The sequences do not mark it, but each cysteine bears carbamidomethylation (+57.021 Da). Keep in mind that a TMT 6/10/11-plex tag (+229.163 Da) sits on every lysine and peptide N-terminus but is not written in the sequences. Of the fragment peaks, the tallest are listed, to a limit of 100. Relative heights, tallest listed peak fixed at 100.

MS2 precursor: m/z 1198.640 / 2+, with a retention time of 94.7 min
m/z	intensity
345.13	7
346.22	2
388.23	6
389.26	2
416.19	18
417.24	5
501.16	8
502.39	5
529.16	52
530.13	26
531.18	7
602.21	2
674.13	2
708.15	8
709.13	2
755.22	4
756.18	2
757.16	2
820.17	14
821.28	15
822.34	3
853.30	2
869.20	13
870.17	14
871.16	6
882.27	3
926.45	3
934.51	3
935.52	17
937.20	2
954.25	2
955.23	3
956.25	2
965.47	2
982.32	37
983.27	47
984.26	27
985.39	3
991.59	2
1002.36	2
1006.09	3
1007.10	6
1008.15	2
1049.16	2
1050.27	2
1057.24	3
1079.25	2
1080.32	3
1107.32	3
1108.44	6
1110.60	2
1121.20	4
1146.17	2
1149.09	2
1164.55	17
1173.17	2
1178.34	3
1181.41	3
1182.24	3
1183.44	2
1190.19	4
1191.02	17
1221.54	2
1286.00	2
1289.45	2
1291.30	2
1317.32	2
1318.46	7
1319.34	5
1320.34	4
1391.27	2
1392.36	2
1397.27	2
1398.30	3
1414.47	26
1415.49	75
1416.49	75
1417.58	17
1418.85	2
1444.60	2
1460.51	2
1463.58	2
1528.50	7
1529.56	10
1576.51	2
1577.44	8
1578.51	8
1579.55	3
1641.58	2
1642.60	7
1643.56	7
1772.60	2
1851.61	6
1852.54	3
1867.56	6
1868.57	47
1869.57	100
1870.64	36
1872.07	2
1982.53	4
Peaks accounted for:
m/z 602.21: y3 +ED[-18.0106]K
m/z 820.17: y5 +FA
m/z 935.52: y6 +D
m/z 1107.32: y8 +TA
m/z 1414.47: y11 +PPL
m/z 1641.58: y13 +NL
m/z 821.28: y13 2+
m/z 934.51: y15 2+ +PE
m/z 345.13: b1 +D
m/z 416.19: b2 +A
m/z 529.16: b3 +I
m/z 755.22: b5 +PE
m/z 869.20: b6 +N
m/z 982.32: b7 +L
m/z 1079.25: b8 +P
m/z 1289.45: b10 +PL
m/z 388.23: a2
m/z 501.16: a3
m/z 954.25: a7
m/z 417.24: b2 iso1
m/z 756.18: b5 iso1
ID: DAIPENLPPLTADFAED[-18.0106]K [60%]; alternatively DAIPENLPPLTADFAE[-18.0106]DK [25%]; alternatively something else [15%]
These differ only in where the modification sits.
Protein match: Albumin (ALB, P02769) | Position in protein: 319-336 | Organism: Bos taurus | Measured neutral mass: 2395.265 Da

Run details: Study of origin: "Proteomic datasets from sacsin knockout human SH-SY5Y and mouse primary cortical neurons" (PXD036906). Organism(s): Mus musculus. The proteins were cleaved with trypsin. Spectra were acquired by CID fragmentation. Low-resolution MS/MS; allow 0.5 m/z on fragment masses.